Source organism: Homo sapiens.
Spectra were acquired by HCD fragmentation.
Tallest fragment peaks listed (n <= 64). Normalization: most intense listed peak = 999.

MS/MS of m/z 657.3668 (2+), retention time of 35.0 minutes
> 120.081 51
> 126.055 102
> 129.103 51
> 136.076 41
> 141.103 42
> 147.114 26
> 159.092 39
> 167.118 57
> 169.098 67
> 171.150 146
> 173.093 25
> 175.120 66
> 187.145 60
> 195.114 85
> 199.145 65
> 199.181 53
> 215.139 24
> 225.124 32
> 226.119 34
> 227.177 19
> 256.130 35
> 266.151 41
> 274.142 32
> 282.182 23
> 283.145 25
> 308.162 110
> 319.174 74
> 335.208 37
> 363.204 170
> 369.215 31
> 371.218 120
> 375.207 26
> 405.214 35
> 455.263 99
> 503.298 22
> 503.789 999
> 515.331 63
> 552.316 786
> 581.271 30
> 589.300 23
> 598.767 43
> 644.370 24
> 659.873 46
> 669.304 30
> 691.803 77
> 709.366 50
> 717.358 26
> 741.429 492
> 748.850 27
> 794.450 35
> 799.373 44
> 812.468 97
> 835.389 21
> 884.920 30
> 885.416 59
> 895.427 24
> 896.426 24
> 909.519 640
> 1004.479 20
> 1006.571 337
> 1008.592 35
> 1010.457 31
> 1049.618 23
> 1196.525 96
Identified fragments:
ion	m/z
internal PA-CO	141.10
internal PP-CO	167.12
internal PA	169.10
y(1)	175.12
internal PP	195.11
internal PPA	266.15
b(3)	308.16
internal PPPA	363.20
y(6)++	371.22
b(4)	405.21
y(8)++	455.26
y(9)++	503.79
y(4)	515.33
y(10)++	552.32
internal PPPAPE	589.30
y(5)	644.37
y(6)	741.43
y(7)-H2O	794.45
y(7)	812.47
y(8)	909.52
y(9)	1006.57
ID: [Gln->pyro-Glu]-QVPPPAPEVQIR
ID confidence: 99%
Chemical formula: C60H96N16O17
Error: +3.9 ppm
Protein match: BRISC and BRCA1-A complex member 1 (BABAM1, Q9NWV8)
Location: 74-85
Species: Homo sapiens
Neutral mass: 1312.719 Da